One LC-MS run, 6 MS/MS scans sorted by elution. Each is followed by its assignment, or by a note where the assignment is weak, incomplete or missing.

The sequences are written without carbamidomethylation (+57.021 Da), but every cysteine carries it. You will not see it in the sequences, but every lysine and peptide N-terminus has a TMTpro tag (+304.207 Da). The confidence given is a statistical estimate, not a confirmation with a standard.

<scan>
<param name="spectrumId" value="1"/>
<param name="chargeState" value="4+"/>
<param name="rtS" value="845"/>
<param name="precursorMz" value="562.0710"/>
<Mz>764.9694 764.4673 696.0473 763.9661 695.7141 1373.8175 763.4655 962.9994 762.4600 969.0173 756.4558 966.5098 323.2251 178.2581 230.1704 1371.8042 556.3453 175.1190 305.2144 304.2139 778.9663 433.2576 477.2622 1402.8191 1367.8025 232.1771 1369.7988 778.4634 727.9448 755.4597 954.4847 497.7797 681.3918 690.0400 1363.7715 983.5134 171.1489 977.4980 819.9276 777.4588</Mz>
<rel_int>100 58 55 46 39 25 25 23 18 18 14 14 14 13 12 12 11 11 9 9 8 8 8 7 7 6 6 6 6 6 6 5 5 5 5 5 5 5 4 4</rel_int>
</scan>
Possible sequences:
- EQQKEEEEKR: 90%
Calculated mass: 2244.2532 Da
Neutral mass: 2244.255 Da
Residues the ladder does not order: E1-E5
Peak annotations:
  175.12 y1
  305.21 cleaved tag
  304.21 y2^2+
  433.26 y4^2+
  497.78 y5^2+
  819.93 b8^2+

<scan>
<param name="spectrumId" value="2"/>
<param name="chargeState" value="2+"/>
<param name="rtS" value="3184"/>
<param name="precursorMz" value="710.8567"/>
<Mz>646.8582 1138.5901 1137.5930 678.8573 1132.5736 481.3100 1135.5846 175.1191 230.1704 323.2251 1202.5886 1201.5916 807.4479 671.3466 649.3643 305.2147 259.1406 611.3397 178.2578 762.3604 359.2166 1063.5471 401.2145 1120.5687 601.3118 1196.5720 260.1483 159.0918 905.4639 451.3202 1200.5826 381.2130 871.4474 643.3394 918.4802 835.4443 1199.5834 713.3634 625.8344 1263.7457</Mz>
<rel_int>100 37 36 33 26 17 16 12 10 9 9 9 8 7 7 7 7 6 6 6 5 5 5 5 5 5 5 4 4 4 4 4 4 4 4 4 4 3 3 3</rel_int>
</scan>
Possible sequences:
- M[Oxidation]FNWM[Oxidation]VTR: 90%
Calculated mass: 1419.6964 Da
Neutral mass: 1419.699 Da
Residues the ladder does not order: M1-N3, W4-T7
Peak annotations:
  678.86 parent-CH4SO^2+
  175.12 y1
  649.36 b3-CH4SO
  305.21 cleaved tag
  259.14 y2-NH3
  159.09 W immonium
  905.46 y7-CH4SO
  835.44 b4-CH4SO
  713.36 b3

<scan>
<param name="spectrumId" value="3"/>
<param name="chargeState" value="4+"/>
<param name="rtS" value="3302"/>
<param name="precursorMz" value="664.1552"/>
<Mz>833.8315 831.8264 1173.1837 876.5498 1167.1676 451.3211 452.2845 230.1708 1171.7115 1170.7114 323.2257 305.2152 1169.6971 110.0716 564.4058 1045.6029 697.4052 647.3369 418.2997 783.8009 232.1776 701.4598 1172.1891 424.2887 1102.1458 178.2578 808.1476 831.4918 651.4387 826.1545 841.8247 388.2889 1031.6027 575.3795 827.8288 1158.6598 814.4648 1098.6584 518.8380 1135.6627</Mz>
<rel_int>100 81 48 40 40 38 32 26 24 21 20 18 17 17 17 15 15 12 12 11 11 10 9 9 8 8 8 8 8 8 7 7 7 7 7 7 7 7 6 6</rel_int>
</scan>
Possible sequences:
- LKGELLRPSPTCEIK: 90%
Calculated mass: 2652.5818 Da
Neutral mass: 2652.592 Da
Residues the ladder does not order: K2-E4, L6-E13
Peak annotations:
  451.32 y1
  305.22 cleaved tag
  564.41 y2
  1045.60 b13^2+
  697.41 b13^3+
  418.30 b1
  701.46 b7-NH3^2+
  1102.15 b14^2+
  575.38 b5^2+
  518.84 b4^2+

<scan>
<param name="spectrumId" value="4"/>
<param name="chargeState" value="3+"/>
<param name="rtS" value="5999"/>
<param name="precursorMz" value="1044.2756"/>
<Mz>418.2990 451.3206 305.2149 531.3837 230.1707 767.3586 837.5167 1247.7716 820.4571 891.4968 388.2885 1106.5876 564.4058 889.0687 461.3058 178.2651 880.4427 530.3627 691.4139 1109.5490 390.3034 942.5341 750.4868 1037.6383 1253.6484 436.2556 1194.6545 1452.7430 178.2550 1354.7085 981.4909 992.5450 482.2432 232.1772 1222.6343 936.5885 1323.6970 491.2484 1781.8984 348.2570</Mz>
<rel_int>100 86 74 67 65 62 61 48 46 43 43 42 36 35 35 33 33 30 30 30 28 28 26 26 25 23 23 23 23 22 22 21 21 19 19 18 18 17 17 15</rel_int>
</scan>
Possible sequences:
- LICEATNFTPKPITVSWLK: 99%
Calculated mass: 3129.8082 Da
Neutral mass: 3129.805 Da
Residues the ladder does not order: P10-K11, P12-I13
Peak annotations:
  418.30 b1
  451.32 y1
  305.21 cleaved tag
  531.38 b2
  837.52 y4
  1247.77 y8
  820.46 b4
  891.50 b5
  1106.59 b7
  564.41 y2
  889.07 y10^2+
  530.36 int(PK)
  691.41 b3
  390.30 a1
  942.53 b11^2+
  750.49 y3
  1037.64 y6
  1253.65 b8
  1354.71 b9
  992.55 b6
  936.59 y5

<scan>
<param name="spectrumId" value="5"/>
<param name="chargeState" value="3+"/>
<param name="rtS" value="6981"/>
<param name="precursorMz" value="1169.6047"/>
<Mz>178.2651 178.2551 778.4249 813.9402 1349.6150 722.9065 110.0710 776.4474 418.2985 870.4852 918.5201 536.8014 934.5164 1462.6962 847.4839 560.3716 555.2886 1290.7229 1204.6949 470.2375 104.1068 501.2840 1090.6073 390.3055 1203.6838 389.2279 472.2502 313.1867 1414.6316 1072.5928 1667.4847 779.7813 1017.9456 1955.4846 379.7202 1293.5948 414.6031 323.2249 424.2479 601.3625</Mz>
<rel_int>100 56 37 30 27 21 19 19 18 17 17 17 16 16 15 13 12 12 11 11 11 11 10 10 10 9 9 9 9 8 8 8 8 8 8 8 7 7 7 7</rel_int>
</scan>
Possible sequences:
- LAASEAATAISHQAIQILGGMGYVTEM[Oxidation]PAER: 45%
- LAASEAATAISHQAIQILGGM[Oxidation]GYVTEMPAER: 45%
Neutral mass: 3505.792 Da
Peak annotations (first sequence):
  778.42 b13^2+
  813.94 b14^2+
  1349.62 y13-CH4SO
  110.07 H immonium
  776.45 b5
  418.30 b1
  870.49 b15^2+
  918.52 b7
  934.52 b16^2+
  1462.70 y14-CH4SO
  847.48 b6
  560.37 b3
  555.29 y5-CH4SO
  1290.72 b11
  1204.69 b10 M+1
  1090.61 b9
  390.31 a1
  1203.68 b10
  472.25 y4
  313.19 int(QAI)
  1072.59 b9-H2O

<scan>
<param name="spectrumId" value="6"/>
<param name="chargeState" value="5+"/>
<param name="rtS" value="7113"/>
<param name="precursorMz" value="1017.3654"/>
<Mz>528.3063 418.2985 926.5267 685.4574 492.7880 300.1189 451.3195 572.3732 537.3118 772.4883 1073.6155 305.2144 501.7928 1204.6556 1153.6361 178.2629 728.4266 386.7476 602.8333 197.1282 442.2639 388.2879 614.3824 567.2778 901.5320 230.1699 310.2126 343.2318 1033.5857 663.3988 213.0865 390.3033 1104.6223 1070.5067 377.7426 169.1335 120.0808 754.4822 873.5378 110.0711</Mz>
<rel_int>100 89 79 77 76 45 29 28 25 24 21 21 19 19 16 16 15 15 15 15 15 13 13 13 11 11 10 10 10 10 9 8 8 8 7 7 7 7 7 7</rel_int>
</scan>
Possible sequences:
- LPGISETAMIFAGVDVTKEPIPVLPTVHYNMGGIPTNYK: 90%
Calculated mass: 5081.7795 Da
Neutral mass: 5081.791 Da
Residues the ladder does not order: P2-G3, T7-A8, I10-I34, P35-T36
Peak annotations:
  418.30 b1
  926.53 y5
  685.46 b4
  451.32 y1
  572.37 b3
  772.49 b5
  1073.62 b8
  305.21 cleaved tag
  1204.66 b9
  728.43 y3
  197.13 int(PV)
  614.38 y2
  901.53 b6
  310.21 int(IPV)
  663.40 int(TKE)
  390.30 a1
  169.13 int(PV-CO)
  120.08 F immonium
  754.48 b5-H2O
  873.54 a6
  110.07 H immonium

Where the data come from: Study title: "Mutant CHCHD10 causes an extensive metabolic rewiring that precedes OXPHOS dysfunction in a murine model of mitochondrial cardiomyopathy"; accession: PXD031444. Taxonomy: Mus musculus. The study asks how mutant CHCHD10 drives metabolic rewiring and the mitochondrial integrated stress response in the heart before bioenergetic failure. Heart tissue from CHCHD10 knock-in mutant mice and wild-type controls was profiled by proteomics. Sample conditions: material: heart. Proteins were proteolysed with trypsin. Setup: Orbitrap Fusion Lumos, HCD.